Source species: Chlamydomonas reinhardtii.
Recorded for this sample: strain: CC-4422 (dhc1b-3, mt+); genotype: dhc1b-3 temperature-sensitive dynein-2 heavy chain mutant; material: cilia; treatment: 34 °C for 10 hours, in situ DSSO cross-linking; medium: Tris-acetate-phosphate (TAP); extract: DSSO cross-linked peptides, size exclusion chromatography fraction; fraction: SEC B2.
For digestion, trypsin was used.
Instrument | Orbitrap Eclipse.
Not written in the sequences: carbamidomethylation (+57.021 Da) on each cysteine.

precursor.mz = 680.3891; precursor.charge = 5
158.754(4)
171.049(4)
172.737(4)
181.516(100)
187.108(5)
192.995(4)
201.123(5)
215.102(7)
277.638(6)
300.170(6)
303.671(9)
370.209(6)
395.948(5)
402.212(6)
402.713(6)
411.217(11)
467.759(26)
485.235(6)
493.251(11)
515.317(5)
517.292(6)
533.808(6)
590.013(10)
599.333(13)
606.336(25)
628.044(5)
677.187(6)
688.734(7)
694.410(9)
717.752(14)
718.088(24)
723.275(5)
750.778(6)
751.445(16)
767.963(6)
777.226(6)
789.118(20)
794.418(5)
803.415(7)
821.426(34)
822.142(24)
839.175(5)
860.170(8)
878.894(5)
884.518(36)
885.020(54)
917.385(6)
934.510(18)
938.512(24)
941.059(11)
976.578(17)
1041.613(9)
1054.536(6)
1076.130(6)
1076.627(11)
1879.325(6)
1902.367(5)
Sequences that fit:
1. HNAGILSQLVDVAQAIPHLAGLLKPELPMPVR (high)
PTMs: none | Chemical formula: C154H257N43O41S | Calculated monoisotopic mass: 3396.9068 Da | Precursor error: +0.7 ppm | Explained intensity: 65% | Bonds covered: 13 of 31 | Source protein: Radial spoke protein 14 (RSP14, A8HNV0)
Ion assignments:
ion	m/z
y5	599.333
y5++	300.170
y8	938.512
y9++	533.808
y16++	884.518
y16+++	590.013
y17++	941.059
y18++	976.578
y20++	1076.130
y20+++	717.752
y21+++	750.778
y22+++	789.118
y23+++	822.142
b5	493.251
b6	606.336
b6++	303.671
b8	821.426
b8++	411.217
b9	934.510
b9++	467.759
b10++	517.292
b8-H2O	803.415
b8-H2O++	402.212
int VD-CO	187.108
int LS	201.123
int VD	215.102
int VAQA	370.209
b8-H2O++ M+1	402.713
y20+++ M+1	718.088
y16++ M+1	885.020
y20++ M+1	1076.627